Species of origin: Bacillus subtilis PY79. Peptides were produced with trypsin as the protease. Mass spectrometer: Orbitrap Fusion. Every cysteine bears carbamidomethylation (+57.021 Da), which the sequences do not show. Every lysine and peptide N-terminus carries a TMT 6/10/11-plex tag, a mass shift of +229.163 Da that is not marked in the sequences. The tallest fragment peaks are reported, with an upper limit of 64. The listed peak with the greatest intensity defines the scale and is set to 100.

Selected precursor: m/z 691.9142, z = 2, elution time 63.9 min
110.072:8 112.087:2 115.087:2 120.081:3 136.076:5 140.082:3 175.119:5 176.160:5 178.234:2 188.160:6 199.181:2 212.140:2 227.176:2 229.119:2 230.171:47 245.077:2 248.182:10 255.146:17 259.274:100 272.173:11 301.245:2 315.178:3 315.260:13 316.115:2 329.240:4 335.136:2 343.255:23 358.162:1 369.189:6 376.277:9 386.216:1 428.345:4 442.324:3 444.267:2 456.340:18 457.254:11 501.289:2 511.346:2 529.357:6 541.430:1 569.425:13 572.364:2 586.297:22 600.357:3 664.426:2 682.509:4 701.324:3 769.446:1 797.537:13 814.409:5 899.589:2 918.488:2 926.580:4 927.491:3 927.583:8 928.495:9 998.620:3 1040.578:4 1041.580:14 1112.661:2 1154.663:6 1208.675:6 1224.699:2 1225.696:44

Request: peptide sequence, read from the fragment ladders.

The uncharged mass of the precursor at m/z 691.9142 (2+) is 1381.814 Da.

Reading from the C-terminal end, the y series starts at water plus a proton (19.018):
y1 175.119: +156.101 = R
y2 272.173: +97.054 = P
y3 386.216: +114.043 = N
y4 457.254: +71.038 = A
y5 586.297: +129.043 = E
y6 701.324: +115.027 = D
y7 814.409: +113.085 = L/I
y8 927.491: +113.082 = L/I
y9 1040.578: +113.087 = L/I
Last y ion to whole peptide (MH+): 342.24 = L/I with the terminal +229.16

b fragments, read from the N-terminus, starting with one proton (1.007):
b1 343.255: +342.248 = L/I with the terminal +229.16
b2 456.340: +113.085 = L/I
b3 569.425: +113.085 = L/I
b4 682.509: +113.084 = L/I
b5 797.537: +115.028 = D
b6 926.580: +129.043 = E

LIIIDEANPR matches; calculated mass 1381.813 Da. The masses do not tell L from I, so that choice is not read from the ladders.

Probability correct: 99%
Assigned peaks: 112.087 is R-NH3 immonium; 175.119 is y1; 230.171 is tag ion; 255.146 is y2-NH3; 272.173 is y2; 315.260 is a1; 316.115 is int. DEA; 343.255 is b1; 358.162 is int. IDE; 369.189 is y3-NH3; 386.216 is y3; 428.345 is a2; 456.340 is b2; 457.254 is y4; 541.430 is a3; 569.425 is b3; 586.297 is y5; 682.509 is b4; 701.324 is y6; 797.537 is b5; 814.409 is y7; 926.580 is b6; 927.491 is y8; 1040.578 is y9